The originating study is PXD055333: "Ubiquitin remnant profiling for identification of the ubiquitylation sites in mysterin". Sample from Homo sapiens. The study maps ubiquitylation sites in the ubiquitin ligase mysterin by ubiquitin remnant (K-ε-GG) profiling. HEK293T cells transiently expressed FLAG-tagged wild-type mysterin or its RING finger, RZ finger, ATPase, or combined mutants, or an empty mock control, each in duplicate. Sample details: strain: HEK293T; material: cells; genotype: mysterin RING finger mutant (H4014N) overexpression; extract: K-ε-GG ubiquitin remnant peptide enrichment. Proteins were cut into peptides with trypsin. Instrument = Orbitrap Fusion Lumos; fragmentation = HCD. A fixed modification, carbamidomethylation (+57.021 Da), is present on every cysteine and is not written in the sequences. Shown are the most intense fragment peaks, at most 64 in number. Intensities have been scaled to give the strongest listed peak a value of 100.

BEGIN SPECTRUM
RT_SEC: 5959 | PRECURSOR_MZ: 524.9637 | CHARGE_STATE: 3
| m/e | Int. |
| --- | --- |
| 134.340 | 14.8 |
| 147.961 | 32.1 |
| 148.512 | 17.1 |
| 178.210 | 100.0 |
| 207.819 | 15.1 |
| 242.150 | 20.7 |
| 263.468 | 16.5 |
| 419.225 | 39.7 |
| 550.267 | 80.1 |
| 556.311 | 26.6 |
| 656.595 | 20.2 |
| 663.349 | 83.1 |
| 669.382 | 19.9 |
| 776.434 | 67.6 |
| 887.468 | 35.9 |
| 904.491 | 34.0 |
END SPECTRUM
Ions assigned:
242.150 → int QI
419.225 → y4
550.267 → y5
556.311 → b6
663.349 → y6
776.434 → y7
887.468 → y8-NH3
904.491 → y8
Peptide candidates:
1. GGSQILLQLLMNASK - probable
Elemental formula: C68H121N19O21S; Backbone bonds with an ion: 6 of 14; Protein: Cytosolic carboxypeptidase 1 (AGTPBP1, Q9UPW5)